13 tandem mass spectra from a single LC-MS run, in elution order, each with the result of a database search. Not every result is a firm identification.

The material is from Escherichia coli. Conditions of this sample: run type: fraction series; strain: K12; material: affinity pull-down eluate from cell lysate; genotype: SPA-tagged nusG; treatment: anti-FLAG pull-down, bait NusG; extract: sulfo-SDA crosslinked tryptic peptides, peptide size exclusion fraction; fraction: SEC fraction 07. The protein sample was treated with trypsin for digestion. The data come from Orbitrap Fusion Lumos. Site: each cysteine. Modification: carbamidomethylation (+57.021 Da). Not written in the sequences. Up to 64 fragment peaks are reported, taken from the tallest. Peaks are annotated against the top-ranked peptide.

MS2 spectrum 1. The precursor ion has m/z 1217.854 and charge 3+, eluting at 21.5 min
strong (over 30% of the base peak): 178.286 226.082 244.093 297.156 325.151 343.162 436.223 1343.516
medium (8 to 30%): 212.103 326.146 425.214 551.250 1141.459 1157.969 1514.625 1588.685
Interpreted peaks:
* 436.223 = y4
* 551.250 = y5
* 1141.459 = y11
* 1343.516 = y13
* 1157.969 = y23(2+)
* 244.093 = b2
* 343.162 = b3
* 226.082 = b2-H2O
* 325.151 = b3-H2O
* 212.103 = internal PN
* 326.146 = internal PNN
* 425.214 = internal PNNV
Ranking:
  ENVAPNNVDNNGVNTGSGGTM[Oxidation]LHSDGSSMNNDGMTK, 60%

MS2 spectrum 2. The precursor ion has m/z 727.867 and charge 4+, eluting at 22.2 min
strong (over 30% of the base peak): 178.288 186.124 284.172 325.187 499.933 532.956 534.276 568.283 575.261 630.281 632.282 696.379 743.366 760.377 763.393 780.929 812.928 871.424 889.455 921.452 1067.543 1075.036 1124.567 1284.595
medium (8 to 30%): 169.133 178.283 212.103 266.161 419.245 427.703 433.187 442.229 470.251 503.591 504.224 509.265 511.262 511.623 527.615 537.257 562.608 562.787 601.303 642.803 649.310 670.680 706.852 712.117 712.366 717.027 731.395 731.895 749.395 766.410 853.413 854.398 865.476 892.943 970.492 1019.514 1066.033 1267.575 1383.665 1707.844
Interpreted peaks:
* 284.172 = y2
* 470.251 = y3
* 630.281 = y4
* 743.366 = y5
* 871.424 = y6
* 970.492 = y7
* 1067.543 = y8
* 534.276 = y8(2+)
* 1124.567 = y9
* 562.787 = y9(2+)
* 1284.595 = y10
* 642.803 = y10(2+)
* 1383.665 = y11
* 1707.844 = y14
* 1075.036 = y18(2+)
* 717.027 = y18(3+)
* 433.187 = b3
* 504.224 = b4
* 575.261 = b5
* 632.282 = b6
* 760.377 = b7
* 537.257 = b10(2+)
* 601.303 = b11(2+)
* 706.852 = b13(2+)
* 763.393 = b14(2+)
* 509.265 = b14(3+)
* 812.928 = b15(2+)
* 892.943 = b16(2+)
* 921.452 = b17(2+)
* 1019.514 = b19(2+)
* 266.161 = y2-H2O
* 854.398 = y6-NH3
* 427.703 = y6-NH3(2+)
* 1267.575 = y10-NH3
* 1066.033 = y18-H2O(2+)
* 511.262 = b5-CH4SO
* 568.283 = b6-CH4SO
* 696.379 = b7-CH4SO
* 186.124 = internal GK
* 212.103 = internal PN
* 325.187 = internal PNL
* 442.229 = internal KPTD
Ranking:
  RM[Oxidation]EAAGKPTDKPNLVCGPVQICWHK, 99%
Elemental formula: C125H202N38O36S3; Calculated monoisotopic mass: 2907.4306 Da

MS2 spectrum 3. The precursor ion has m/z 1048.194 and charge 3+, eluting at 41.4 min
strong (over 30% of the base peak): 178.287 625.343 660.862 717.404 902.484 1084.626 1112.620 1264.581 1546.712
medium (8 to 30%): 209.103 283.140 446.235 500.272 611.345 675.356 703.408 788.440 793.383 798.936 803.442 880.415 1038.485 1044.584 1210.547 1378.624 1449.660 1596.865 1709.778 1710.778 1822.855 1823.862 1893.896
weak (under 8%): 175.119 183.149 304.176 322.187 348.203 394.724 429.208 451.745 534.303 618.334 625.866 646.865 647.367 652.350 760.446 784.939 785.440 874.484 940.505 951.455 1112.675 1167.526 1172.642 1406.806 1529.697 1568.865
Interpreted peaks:
* 175.119 = y1
* 446.235 = y4
* 793.383 = y7
* 880.415 = y8
* 951.455 = y9
* 1038.485 = y10
* 1167.526 = y11
* 1264.581 = y12
* 1378.624 = y13
* 1449.660 = y14
* 1546.712 = y15
* 1709.778 = y16
* 1822.855 = y17
* 1893.896 = y18
* 618.334 = b6
* 675.356 = b7
* 788.440 = b8
* 394.724 = b8(2+)
* 902.484 = b9
* 451.745 = b9(2+)
* 500.272 = b10(2+)
* 1112.620 = b11
* 625.343 = b12(2+)
* 660.862 = b13(2+)
* 717.404 = b14(2+)
* 1596.865 = b15
* 798.936 = b15(2+)
* 429.208 = y4-NH3
* 1529.697 = y15-NH3
* 652.350 = b13-NH3(2+)
* 760.446 = a8
* 874.484 = a9
* 1084.626 = a11
* 1568.865 = a15
* 209.103 = internal HA
* 283.140 = internal PAN
* 322.187 = internal IHA
* 348.203 = internal PIH
* 1710.778 = y16 M+1
* 1823.862 = y17 M+1
Ranking:
  RGGSFIGLNPIHALYPANPESASPYSPSSR, 99%
Elemental formula: C140H212N40O43; Calculated monoisotopic mass: 3141.5632 Da; From protein: 4-alpha-glucanotransferase (malQ, P15977); Protein positions: 177-206

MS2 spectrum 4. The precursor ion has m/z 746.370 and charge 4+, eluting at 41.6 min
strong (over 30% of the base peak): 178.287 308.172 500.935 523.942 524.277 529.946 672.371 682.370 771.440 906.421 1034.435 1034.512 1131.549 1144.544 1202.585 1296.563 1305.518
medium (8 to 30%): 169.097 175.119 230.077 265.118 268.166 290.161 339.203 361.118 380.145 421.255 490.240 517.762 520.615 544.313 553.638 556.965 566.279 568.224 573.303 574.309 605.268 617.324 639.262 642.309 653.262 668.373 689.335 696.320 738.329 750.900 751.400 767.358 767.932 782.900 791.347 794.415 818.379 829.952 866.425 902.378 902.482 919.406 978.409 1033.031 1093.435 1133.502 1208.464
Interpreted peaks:
* 175.119 = y1
* 490.240 = y3
* 605.268 = y4
* 791.347 = y5
* 919.406 = y6
* 1034.435 = y7
* 1133.502 = y8
* 1296.563 = y9
* 682.370 = b12(2+)
* 750.900 = b13(2+)
* 500.935 = b13(3+)
* 794.415 = b14(2+)
* 529.946 = b14(3+)
* 617.324 = b16(3+)
* 902.378 = y6-NH3
* 906.421 = y14-H2O(2+)
* 421.255 = b4-NH3
* 751.400 = b13(2+) M+1
Ranking:
  ALRPDEDRLSPLHSVYVDQWDWER, 90%
Elemental formula: C133H196N38O41; Calculated monoisotopic mass: 2981.4420 Da; From protein: Aspartate--ammonia ligase (asnA, P63624); Protein positions: 98-121

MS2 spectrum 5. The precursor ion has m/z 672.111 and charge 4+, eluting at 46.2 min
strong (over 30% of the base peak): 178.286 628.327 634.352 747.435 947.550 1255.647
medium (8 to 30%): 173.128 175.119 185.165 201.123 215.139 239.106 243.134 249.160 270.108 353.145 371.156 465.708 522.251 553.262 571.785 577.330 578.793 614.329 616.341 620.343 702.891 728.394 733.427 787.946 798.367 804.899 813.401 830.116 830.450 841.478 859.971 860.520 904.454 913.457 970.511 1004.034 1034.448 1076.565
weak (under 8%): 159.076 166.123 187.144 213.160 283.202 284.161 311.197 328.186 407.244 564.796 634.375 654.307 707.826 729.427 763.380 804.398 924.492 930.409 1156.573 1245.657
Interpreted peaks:
* 175.119 = y1
* 577.330 = y5
* 634.352 = y6
* 747.435 = y7
* 860.520 = y8
* 947.550 = y9
* 930.409 = b8
* 465.708 = b8(2+)
* 522.251 = b9(2+)
* 1156.573 = b10
* 578.793 = b10(2+)
* 1255.647 = b11
* 628.327 = b11(2+)
* 813.401 = b15(2+)
* 913.457 = b17(2+)
* 616.341 = y6-H2O
* 729.427 = y7-H2O
* 804.398 = b15-H2O(2+)
* 904.454 = b17-H2O(2+)
* 159.076 = internal GT
* 173.128 = internal IS-CO
* 185.165 = internal LV-CO
* 187.144 = internal TI-CO
* 201.123 = internal IS
* 213.160 = internal LV
* 215.139 = internal TI
* 270.108 = internal PGD
* 371.156 = internal PSDA
* 804.899 = b15-H2O(2+) M+1
Ranking:
  CRKPSDADILVPGDTISLIGTTSLR, 99%
Elemental formula: C114H197N33O39S; Calculated monoisotopic mass: 2684.4167 Da; From protein: Anaerobic glycerol-3-phosphate dehydrogenase subunit A (glpA, P0A9C1); Protein positions: 248-272

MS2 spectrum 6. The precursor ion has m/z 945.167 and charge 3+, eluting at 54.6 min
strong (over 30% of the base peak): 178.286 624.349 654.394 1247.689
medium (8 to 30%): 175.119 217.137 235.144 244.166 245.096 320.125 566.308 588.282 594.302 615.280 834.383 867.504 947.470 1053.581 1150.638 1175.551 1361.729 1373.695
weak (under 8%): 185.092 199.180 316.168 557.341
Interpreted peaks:
* 175.119 = y1
* 557.341 = y5
* 654.394 = y6
* 867.504 = y8
* 1053.581 = y9
* 1150.638 = y10
* 1247.689 = y11
* 624.349 = y11(2+)
* 1361.729 = y12
* 834.383 = b8
* 947.470 = b9
* 1175.551 = b11
* 588.282 = b11(2+)
* 1373.695 = b13
* 594.302 = internal PPWNV
Ranking:
  KTPMMSSALNNVVVNPPWNVPPTLAR, 90%
Elemental formula: C126H205N35O35S2; Calculated monoisotopic mass: 2832.4779 Da; From protein: Probable L,D-transpeptidase YcbB (ycbB, P22525); Protein positions: 408-433

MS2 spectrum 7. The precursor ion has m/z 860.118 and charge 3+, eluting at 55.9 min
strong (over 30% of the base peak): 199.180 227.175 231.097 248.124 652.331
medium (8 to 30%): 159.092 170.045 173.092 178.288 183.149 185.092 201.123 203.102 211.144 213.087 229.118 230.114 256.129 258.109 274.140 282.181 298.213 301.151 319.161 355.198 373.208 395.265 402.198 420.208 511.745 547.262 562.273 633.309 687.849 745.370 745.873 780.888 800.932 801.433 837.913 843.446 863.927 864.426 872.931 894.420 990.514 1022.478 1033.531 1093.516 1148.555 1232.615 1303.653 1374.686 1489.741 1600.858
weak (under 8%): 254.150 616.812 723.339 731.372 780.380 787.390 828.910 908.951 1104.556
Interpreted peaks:
* 248.124 = y2
* 319.161 = y3
* 420.208 = y4
* 227.175 = b2
* 298.213 = b3
* 395.265 = b4
* 1600.858 = b15
* 800.932 = b15(2+)
* 230.114 = y2-H2O
* 231.097 = y2-NH3
* 301.151 = y3-H2O
* 402.198 = y4-H2O
* 199.180 = a2
* 173.092 = internal TA
* 183.149 = internal PL-CO
* 185.092 = internal TT-H2O
* 201.123 = internal VT
* 203.102 = internal TT
* 211.144 = internal PL
* 256.129 = internal TTA-H2O
* 274.140 = internal TTA
* 282.181 = internal IAP
* 373.208 = internal TTAV
* 562.273 = internal PAQHQ
* 633.309 = internal PAQHQA
* 159.092 = immonium W
* 801.433 = b15(2+) M+1
Ranking:
  LIAPLPAQHQAFNQAWTTAVTATQ, 90%
Elemental formula: C117H180N32O34; Calculated monoisotopic mass: 2577.3340 Da; From protein: Uncharacterized protein YiaF (yiaF, P0ADK2); Protein positions: 213-236

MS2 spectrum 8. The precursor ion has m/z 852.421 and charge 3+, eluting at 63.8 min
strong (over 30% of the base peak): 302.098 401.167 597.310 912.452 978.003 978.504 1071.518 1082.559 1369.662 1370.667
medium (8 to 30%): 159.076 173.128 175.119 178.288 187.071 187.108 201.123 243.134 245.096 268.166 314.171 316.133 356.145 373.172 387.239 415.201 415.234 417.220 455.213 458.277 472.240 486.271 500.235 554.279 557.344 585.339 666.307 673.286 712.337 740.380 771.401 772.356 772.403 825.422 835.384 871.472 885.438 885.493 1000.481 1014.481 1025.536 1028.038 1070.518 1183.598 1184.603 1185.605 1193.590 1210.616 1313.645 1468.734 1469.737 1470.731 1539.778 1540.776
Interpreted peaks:
* 175.119 = y1
* 597.310 = y5
* 712.337 = y6
* 825.422 = y7
* 912.452 = y8
* 1025.536 = y9
* 1082.559 = y10
* 1210.616 = y11
* 201.123 = b2
* 1193.590 = y11-NH3
* 173.128 = a2
* 316.133 = internal SPM
Ranking:
  ISPMAVEEVIEM[Oxidation]QGLSLDPTSHR, 60%
  ISPM[Oxidation]AVEEVIEMQGLSLDPTSHR, 30%
Localization is not certain.
From protein: Phosphate regulon transcriptional regulatory protein PhoB (phoB, P0AFJ6); Protein positions: 123-145
Likely interfering peptide: GEDVVVPGLFAVGEIACVSVHGANR [z=3] - b2 187.071, b3 302.098, b4 401.167, y4 417.220, b5 500.235, y5 554.279, y7 740.380, y10 1070.518, y11 1183.598, y13 1369.662, y14 1468.734, y15 1539.778

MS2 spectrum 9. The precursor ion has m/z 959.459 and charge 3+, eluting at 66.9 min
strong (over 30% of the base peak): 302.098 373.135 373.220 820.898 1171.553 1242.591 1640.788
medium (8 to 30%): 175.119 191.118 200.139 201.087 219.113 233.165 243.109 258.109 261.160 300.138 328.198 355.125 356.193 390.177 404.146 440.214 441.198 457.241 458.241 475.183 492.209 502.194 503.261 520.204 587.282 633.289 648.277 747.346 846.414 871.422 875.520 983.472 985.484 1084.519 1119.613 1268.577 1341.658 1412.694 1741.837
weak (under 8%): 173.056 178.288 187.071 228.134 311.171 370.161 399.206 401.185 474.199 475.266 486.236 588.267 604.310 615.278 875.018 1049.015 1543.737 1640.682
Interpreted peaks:
* 175.119 = y1
* 373.220 = y3
* 648.277 = y5
* 747.346 = y6
* 846.414 = y7
* 983.472 = y8
* 1084.519 = y9
* 1171.553 = y10
* 1242.591 = y11
* 1341.658 = y12
* 1412.694 = y13
* 1543.737 = y14
* 1640.788 = y15
* 820.898 = y15(2+)
* 1741.837 = y16
* 871.422 = y16(2+)
* 1049.015 = y20(2+)
* 173.056 = b2
* 302.098 = b3
* 373.135 = b4
* 520.204 = b5
* 633.289 = b6
* 356.193 = y3-NH3
* 355.125 = b4-H2O
* 502.194 = b5-H2O
* 615.278 = b6-H2O
* 492.209 = a5
* 187.071 = internal GE
* 191.118 = internal AF-CO
* 200.139 = internal NI-CO
* 201.087 = internal EA
* 219.113 = internal AF
* 228.134 = internal NI
* 233.165 = internal FL-CO
* 243.109 = internal GAN
* 258.109 = internal GEA
* 261.160 = internal FL
* 300.138 = internal PMA
* 390.177 = internal FGAN
* 399.206 = internal PMAV
* 401.185 = internal TPMA
* 474.199 = internal VVCD
Ranking:
  DGEAFLFGANITPMAVASTHVVCDPTR, 99%
Elemental formula: C125H194N34O40S2; Calculated monoisotopic mass: 2875.3633 Da; From protein: SsrA-binding protein (smpB, P0A834); Protein positions: 60-86

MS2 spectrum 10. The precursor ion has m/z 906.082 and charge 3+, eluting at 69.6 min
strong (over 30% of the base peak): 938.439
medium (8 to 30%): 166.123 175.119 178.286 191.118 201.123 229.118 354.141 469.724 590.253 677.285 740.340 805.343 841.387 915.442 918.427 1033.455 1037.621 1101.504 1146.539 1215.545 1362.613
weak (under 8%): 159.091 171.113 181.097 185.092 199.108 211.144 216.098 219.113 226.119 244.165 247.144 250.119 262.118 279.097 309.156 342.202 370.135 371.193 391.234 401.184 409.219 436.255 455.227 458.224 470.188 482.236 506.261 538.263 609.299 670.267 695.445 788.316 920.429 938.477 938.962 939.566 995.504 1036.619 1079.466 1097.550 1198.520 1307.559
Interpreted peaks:
* 175.119 = y1
* 409.219 = y3
* 538.263 = y4
* 609.299 = y5
* 740.340 = y6
* 841.387 = y7
* 938.439 = y8
* 469.724 = y8(2+)
* 1101.504 = y9
* 1215.545 = y10
* 1362.613 = y11
* 920.429 = y8-H2O
* 1198.520 = y10-NH3
* 370.135 = b5-NH3
* 482.236 = b6-H2O
* 401.184 = internal PTMA
* 458.224 = internal NTIE
Ranking:
  GGGNTIEYFVNTTFNYPTMAEAYR, 90%
Elemental formula: C122H174N30O39S; Calculated monoisotopic mass: 2715.2275 Da; From protein: Soluble pyridine nucleotide transhydrogenase (sthA, Q8X727); Protein positions: 432-455

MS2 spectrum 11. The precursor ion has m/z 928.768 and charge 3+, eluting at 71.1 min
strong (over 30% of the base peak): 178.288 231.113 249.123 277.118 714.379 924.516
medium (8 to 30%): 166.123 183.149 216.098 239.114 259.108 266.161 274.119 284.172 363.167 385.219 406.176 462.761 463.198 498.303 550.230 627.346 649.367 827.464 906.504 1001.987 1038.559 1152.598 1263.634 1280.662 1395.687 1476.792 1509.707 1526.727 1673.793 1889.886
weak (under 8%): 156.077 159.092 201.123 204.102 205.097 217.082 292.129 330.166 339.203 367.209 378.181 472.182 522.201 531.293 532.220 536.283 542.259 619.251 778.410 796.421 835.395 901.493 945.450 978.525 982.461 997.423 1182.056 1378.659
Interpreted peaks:
* 284.172 = y2
* 385.219 = y3
* 498.303 = y4
* 627.346 = y5
* 714.379 = y6
* 827.464 = y7
* 924.516 = y8
* 462.761 = y8(2+)
* 1038.559 = y9
* 1152.598 = y10
* 1280.662 = y11
* 1395.687 = y12
* 1526.727 = y13
* 1673.793 = y14
* 277.118 = b2
* 266.161 = y2-H2O
* 367.209 = y3-H2O
* 906.504 = y8-H2O
* 1263.634 = y11-NH3
* 1378.659 = y12-NH3
* 1509.707 = y13-NH3
* 259.108 = b2-H2O
* 406.176 = b3-H2O
* 463.198 = b4-H2O
* 550.230 = b5-H2O
* 249.123 = a2
* 201.123 = internal LS
* 205.097 = internal FG
* 216.098 = internal SQ
* 217.082 = internal SE
* 239.114 = internal TH
* 274.119 = internal FGS-H2O
* 292.129 = internal FGS
* 330.166 = internal LSE
* 363.167 = internal SQF
* 472.182 = internal DQNN
* 522.201 = internal QFMD
Ranking:
  EFFGSSQLSQFMDQNNPLSEITHK, 99%
Elemental formula: C122H182N32O41S; Calculated monoisotopic mass: 2783.2861 Da; From protein: DNA-directed RNA polymerase subunit beta (rpoB, P0A8V4); Protein positions: 504-527

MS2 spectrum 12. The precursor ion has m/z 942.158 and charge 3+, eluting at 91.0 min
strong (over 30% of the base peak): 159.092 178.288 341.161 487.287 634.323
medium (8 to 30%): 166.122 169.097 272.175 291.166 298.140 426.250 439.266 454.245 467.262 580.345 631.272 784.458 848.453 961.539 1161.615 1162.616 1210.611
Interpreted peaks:
* 291.166 = y3
* 487.287 = y5
* 634.323 = y6
* 848.453 = y8
* 961.539 = y9
* 1161.615 = y11
* 631.272 = b6
* 1210.611 = b12
* 784.458 = y8-CH4SO
* 1162.616 = y22-NH3(2+)
* 169.097 = internal PA
* 298.140 = internal EPA
* 341.161 = internal PGW
* 454.245 = internal IPGW
* 467.262 = internal PVNGV
* 580.345 = internal PVNGVI
* 159.092 = immonium W
Ranking:
  GEPAEFPVNGVIPGWIEALTLM[Oxidation]PVGSK, 90%
Elemental formula: C130H202N30O38S; Calculated monoisotopic mass: 2823.4517 Da; From protein: FKBP-type 22 kDa peptidyl-prolyl cis-trans isomerase (fklB, P0A9L3); Protein positions: 144-170

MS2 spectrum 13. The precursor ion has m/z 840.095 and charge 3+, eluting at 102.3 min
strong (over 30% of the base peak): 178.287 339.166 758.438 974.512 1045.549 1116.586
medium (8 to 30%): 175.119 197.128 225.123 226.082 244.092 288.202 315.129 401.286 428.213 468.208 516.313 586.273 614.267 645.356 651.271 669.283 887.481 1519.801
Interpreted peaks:
* 175.119 = y1
* 288.202 = y2
* 401.286 = y3
* 516.313 = y4
* 645.356 = y5
* 758.438 = y6
* 887.481 = y7
* 974.512 = y8
* 1045.549 = y9
* 1116.586 = y10
* 225.123 = b2
* 339.166 = b3
* 468.208 = b4
* 669.283 = b6
* 651.271 = b6-H2O
* 197.128 = a2
* 226.082 = internal NE-H2O
* 244.092 = internal NE
Ranking:
  [Gln->pyro-Glu]-QLNENSFAITTSLAASEIEDLIR, 99%
Elemental formula: C109H176N28O40; Calculated monoisotopic mass: 2517.2599 Da